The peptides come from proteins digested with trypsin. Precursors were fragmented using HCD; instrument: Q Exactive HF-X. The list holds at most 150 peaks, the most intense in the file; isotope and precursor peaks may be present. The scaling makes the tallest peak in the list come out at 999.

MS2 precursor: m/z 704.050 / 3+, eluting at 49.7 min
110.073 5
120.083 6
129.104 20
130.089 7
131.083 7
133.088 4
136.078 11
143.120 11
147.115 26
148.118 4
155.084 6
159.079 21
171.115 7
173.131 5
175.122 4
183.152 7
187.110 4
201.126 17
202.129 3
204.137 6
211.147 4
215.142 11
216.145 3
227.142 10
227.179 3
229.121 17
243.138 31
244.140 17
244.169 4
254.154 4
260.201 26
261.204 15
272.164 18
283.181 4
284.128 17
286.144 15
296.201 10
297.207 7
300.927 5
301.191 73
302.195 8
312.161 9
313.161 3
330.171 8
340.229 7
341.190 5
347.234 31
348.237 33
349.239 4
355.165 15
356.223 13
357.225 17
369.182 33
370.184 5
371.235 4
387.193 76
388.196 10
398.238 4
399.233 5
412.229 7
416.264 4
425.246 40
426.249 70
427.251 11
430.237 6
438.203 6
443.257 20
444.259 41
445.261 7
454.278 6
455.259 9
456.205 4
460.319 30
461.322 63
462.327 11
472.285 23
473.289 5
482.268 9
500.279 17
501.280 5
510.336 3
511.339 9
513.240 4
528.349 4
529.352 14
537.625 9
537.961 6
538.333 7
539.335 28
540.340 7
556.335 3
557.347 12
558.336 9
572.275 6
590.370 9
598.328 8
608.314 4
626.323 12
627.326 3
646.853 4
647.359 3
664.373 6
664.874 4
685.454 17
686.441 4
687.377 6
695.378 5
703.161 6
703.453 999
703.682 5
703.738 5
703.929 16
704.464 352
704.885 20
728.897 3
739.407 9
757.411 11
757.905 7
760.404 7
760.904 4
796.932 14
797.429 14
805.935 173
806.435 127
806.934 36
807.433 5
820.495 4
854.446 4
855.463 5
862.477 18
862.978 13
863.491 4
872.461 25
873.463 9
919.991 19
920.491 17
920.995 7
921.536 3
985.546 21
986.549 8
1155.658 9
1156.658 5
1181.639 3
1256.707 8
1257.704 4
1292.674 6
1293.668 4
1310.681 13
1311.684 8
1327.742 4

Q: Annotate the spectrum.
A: 805.935: y16++, 806.435: y16++ isotope, 387.193: b4, 301.191: y3, 806.934: y16++ 2nd isotope, 369.182: b4-H2O, 147.115: y1, 872.461: y8, 472.285: a5, 159.079: b2, 985.546: y9, 129.104: y1-H2O, 919.991: y18++, 862.477: y17++, 272.164: b3, 920.491: y18++ isotope, 201.126: internal ID-CO, 500.279: b5, 229.121: internal ID, 284.128: internal PGE, 355.165: internal PGEA, 286.144: internal GID, 796.932: y16-H2O++, 797.429: y16-H2O++ isotope, 862.978: y17++ isotope, 757.411: y15++, 143.120: internal GI-CO, 388.196: b4 isotope, 1155.658: y11, 558.336: y5, 873.463: y8 isotope, 482.268: b5-H2O, 1256.707: y12, 302.195: y3 isotope, 986.549: y9 isotope, 920.995: y18++ 2nd isotope, 131.083: a2, 412.229: y4-H2O, 183.152: internal LP-CO, 130.089: y1-NH3, 171.115: internal GI, 664.373: y13++, 430.237: y4, 687.377: y6, 204.137: y2, 155.084: internal PG, 501.280: b5 isotope, 807.433: y16++ 3rd isotope, 1156.658: y11 isotope, 473.289: a5 isotope, 370.184: b4-H2O isotope, 244.169: a3, 187.110: y2-NH3, 664.874: y13++ isotope, 854.446: y8-H2O, 513.240: internal PGEATG, 254.154: b3-H2O, 283.181: y3-H2O, 1327.742: y13, 148.118: y1 isotope, 211.147: internal LP, 1257.704: y12 isotope, 202.129: internal ID-CO isotope, 227.179: internal II, 728.897: y14++

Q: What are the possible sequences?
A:
1. TGIDLPGEATGIIGQEKEPGK 99%

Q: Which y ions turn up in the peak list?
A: y1, y2, y3, y4, y5, y6, y8, y9, y11, y12, y13, y14, y15, y16, y17 and y18.